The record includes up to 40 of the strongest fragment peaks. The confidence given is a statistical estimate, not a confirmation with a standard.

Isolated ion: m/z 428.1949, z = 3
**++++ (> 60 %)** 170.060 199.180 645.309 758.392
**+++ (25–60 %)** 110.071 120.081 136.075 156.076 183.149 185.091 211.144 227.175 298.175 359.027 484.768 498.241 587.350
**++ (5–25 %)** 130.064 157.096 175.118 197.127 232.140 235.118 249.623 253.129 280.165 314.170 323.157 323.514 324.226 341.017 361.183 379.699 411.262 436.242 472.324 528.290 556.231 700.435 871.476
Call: no peptide assigned
Measured neutral mass: 1281.563 Da

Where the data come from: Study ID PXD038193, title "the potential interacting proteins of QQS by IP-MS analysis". This sample is of Arabidopsis thaliana origin. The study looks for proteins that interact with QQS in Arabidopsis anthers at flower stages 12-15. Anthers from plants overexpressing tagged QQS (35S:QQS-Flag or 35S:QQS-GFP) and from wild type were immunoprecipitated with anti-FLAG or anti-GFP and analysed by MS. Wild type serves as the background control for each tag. Sample conditions: material: anthers; time: flower stage 12-15; genotype: wild type; extract: anti-FLAG immunoprecipitation. Digestion protease: trypsin. Recorded with HCD fragmentation (instrument: LTQ).